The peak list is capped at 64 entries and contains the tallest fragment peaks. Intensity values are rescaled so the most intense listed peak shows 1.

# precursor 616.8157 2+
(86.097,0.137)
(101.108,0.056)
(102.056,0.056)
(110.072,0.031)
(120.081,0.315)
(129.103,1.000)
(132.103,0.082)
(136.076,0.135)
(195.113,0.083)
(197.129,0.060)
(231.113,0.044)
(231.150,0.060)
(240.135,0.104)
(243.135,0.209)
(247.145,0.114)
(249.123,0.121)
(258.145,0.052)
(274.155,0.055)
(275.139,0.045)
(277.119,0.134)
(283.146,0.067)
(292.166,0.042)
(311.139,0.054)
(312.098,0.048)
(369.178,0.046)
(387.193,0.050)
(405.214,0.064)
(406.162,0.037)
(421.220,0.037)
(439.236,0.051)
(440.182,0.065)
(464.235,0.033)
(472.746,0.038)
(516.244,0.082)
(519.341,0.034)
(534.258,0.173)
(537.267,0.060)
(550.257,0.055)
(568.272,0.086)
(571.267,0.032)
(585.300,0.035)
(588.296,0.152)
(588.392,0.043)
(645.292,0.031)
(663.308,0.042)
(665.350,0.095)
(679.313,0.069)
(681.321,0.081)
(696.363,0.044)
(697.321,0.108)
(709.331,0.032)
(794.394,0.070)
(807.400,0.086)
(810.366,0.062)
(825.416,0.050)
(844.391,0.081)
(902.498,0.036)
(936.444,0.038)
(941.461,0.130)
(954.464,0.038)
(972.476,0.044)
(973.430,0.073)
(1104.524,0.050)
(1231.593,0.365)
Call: KYFGLSEFIE, high, 99%
Modified residues: none
Calculated mass: 1231.6125 Da
Precursor mass error: +3.5 ppm
Protein match: Protein GREB1 (GREB1, Q4ZG55)
Organism: Homo sapiens
Precursor neutral mass: 1231.617 Da
Order taken from the database: G4-S6, I9-E10
Peak labels:
(86.097,0.137) L/I immonium
(101.108,0.056) a1
(102.056,0.056) E immonium
(110.072,0.031) ?
(120.081,0.315) F immonium
(129.103,1.000) ?
(132.103,0.082) ?
(136.076,0.135) Y immonium
(195.113,0.083) ?
(197.129,0.060) ?
(231.113,0.044) ?
(231.150,0.060) ?
(240.135,0.104) internal GLS-18
(243.135,0.209) y2-18
(247.145,0.114) ?
(249.123,0.121) ?
(258.145,0.052) internal GLS
(274.155,0.055) b2-18
(275.139,0.045) b2-17
(277.119,0.134) ?
(283.146,0.067) ?
(292.166,0.042) b2
(311.139,0.054) ?
(312.098,0.048) ?
(369.178,0.046) ?
(387.193,0.050) ?
(405.214,0.064) internal FGLS
(406.162,0.037) ?
(421.220,0.037) b3-18
(439.236,0.051) b3
(440.182,0.065) ?
(464.235,0.033) ?
(472.746,0.038) ?
(516.244,0.082) ?
(519.341,0.034) ?
(534.258,0.173) ?
(537.267,0.060) ?
(550.257,0.055) ?
(568.272,0.086) ?
(571.267,0.032) ?
(585.300,0.035) ?
(588.296,0.152) ?
(588.392,0.043) ?
(645.292,0.031) ?
(663.308,0.042) ?
(665.350,0.095) ?
(679.313,0.069) ?
(681.321,0.081) ?
(696.363,0.044) b6
(697.321,0.108) ?
(709.331,0.032) ?
(794.394,0.070) y7
(807.400,0.086) b7-18
(810.366,0.062) ?
(825.416,0.050) b7
(844.391,0.081) ?
(902.498,0.036) ?
(936.444,0.038) ?
(941.461,0.130) y8
(954.464,0.038) b8-18
(972.476,0.044) b8
(973.430,0.073) ?
(1104.524,0.050) y9
(1231.593,0.365) ?

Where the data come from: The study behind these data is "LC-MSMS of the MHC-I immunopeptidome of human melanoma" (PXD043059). This sample is of Homo sapiens origin. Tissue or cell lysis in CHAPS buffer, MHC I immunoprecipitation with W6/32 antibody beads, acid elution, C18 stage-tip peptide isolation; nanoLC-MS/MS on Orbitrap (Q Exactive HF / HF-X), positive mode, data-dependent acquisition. Recorded for this sample: extract: MHC class I immunoprecipitated peptides. Protease treatment was omitted before the peptides were measured.